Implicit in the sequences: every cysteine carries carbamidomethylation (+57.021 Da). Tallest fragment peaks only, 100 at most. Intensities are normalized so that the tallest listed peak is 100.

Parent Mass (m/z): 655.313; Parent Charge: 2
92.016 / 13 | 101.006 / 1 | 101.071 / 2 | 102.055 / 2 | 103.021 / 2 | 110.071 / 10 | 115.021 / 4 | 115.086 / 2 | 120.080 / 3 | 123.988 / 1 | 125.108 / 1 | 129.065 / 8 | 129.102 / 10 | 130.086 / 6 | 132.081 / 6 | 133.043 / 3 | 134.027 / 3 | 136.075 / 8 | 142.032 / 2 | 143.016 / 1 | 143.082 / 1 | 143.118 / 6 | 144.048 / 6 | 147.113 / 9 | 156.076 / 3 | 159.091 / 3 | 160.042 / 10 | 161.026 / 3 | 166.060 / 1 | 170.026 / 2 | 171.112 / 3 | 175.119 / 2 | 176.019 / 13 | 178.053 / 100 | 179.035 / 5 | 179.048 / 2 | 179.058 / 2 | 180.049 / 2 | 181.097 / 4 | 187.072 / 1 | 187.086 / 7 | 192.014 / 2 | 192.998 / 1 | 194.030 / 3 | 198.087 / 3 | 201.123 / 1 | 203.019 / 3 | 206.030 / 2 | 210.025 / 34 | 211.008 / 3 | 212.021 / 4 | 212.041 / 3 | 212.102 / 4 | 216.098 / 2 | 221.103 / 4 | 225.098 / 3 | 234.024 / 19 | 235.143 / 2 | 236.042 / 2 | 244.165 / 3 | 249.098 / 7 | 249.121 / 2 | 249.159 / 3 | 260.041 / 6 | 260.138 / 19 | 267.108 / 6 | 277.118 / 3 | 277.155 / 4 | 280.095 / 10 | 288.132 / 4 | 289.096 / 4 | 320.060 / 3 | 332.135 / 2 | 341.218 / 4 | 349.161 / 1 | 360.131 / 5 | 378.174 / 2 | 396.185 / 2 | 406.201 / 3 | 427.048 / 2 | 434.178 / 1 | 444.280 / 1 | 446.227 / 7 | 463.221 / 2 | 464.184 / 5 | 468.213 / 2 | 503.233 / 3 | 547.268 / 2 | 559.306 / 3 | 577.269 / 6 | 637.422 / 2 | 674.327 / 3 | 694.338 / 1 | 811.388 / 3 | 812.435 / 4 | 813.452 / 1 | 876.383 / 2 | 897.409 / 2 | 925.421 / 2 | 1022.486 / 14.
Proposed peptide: TWPNHDLPSDK [0.85] or something unlisted [0.15]
Modifications: none
Molecular formula: C58H84N16O19
Calculated mass: 1308.6099 Da
Cleavages seen: 7 of 10
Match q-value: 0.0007
Protein: Unconventional myosin-Id (Myo1d, Q5SYD0)
Protein's organism: Mus musculus
Observed mass: 1308.611 Da
Order not fixed by the main ion series: T1-W2, P8-D10
Peaks accounted for:
mz,ion
147.113,y1
446.227,y4
559.306,y5
674.327,y6
811.388,y7
406.201,y7^2+
925.421,y8
463.221,y8^2+
1022.486,y9
288.132,b2
129.102,y1-18
130.086,y1-17
503.233,y9-17^2+
260.138,a2
110.071,H immonium
159.091,W immonium

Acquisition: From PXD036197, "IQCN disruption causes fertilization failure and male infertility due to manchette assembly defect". In terms of species, the sample is from Mus musculus. Experimental condition: strain: C57BL/6J; material: testis; time: 8 weeks of age; extract: calmodulin immunoprecipitation eluate. The peptides come from proteins digested with trypsin. Tandem mass spectra were obtained on Q Exactive HF. The peak lists were processed by MaxQuant, which moves fragments of known charge to their 1+ m/z.